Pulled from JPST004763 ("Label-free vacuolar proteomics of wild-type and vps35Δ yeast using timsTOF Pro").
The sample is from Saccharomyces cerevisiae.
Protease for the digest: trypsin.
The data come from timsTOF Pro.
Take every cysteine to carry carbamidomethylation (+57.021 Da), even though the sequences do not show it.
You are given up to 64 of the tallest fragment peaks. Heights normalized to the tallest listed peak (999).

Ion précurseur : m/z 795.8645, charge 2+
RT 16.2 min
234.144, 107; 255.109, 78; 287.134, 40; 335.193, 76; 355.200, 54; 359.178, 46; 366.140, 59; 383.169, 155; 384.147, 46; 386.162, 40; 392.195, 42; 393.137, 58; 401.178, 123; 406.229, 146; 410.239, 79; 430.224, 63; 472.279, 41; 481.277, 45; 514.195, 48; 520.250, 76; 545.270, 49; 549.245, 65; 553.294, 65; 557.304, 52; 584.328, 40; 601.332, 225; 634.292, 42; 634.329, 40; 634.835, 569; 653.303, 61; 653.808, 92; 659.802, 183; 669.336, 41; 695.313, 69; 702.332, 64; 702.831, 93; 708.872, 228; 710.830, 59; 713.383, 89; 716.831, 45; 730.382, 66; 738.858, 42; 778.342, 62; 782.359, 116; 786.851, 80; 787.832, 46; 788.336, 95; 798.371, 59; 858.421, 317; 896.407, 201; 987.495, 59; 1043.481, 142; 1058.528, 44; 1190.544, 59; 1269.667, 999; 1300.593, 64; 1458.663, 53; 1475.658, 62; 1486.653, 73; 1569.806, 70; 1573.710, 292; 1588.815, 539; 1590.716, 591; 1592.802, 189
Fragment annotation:
mz,ion
234.14,y2 +SK
335.19,y3 +T
406.23,y4 +A
553.29,y5 +F
782.36,y7 +ND
896.41,y8 +N
1043.48,y9 +F
1190.54,y10 +F
659.80,y11 2+ +Q
401.18,b4
695.31,b6 +FF
1300.59,y11-H2O
1458.66,y13-H2O
255.11,b3-H2O
383.17,b4-H2O
384.15,b4-NH3
786.85,p-H2O 2+
1590.72,p
287.13,internal-GTQ
Proposed sequence: NGTQFFNNDFATSK 99%
Formula: C70H99N19O24 | Theoretical neutral mass: 1589.7110 Da | Explained intensity: 30% | Source protein: Protein SYG1 (SYG1, P40528) | Observed mass: 1589.714 Da